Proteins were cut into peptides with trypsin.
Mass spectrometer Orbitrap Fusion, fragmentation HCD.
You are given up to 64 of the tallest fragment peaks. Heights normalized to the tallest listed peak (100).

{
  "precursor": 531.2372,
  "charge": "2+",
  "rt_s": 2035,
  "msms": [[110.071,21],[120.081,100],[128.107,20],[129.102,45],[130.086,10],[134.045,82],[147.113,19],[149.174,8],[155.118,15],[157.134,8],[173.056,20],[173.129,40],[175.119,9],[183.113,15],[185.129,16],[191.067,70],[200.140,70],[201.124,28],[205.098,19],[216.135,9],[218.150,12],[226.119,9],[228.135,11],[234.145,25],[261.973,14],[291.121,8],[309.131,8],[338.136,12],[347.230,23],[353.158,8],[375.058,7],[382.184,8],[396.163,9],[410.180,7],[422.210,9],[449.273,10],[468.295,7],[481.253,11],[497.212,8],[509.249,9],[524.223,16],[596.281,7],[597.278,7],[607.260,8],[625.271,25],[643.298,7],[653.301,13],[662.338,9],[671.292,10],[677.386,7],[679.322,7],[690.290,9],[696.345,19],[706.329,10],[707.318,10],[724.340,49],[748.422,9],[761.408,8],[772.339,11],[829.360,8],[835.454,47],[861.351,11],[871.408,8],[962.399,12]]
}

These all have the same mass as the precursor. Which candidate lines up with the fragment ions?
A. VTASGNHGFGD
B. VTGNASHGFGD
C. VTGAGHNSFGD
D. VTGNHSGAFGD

D
Counting the matched b and y ions gives 8 for A, 9 for B, 8 for C and 12 for D.

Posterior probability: 0.99
Peaks accounted for:
- 134.045: y1
- 191.067: y2
- 338.136: y3
- 690.290: y7
- 861.351: y9
- 962.399: y10
- 201.124: b2
- 509.249: b5
- 596.281: b6
- 653.301: b7
- 724.340: b8
- 871.408: b9
- 173.056: y2-H2O
- 183.113: b2-H2O
- 706.329: b8-H2O
- 707.318: b8-NH3
- 173.129: a2
- 481.253: a5
- 696.345: a8
- 205.098: internal FG
- 309.131: internal GNH
- 353.158: internal HSGA
- 396.163: internal GNHS
- 410.180: internal TGNH
- 110.071: immonium H
- 120.081: immonium F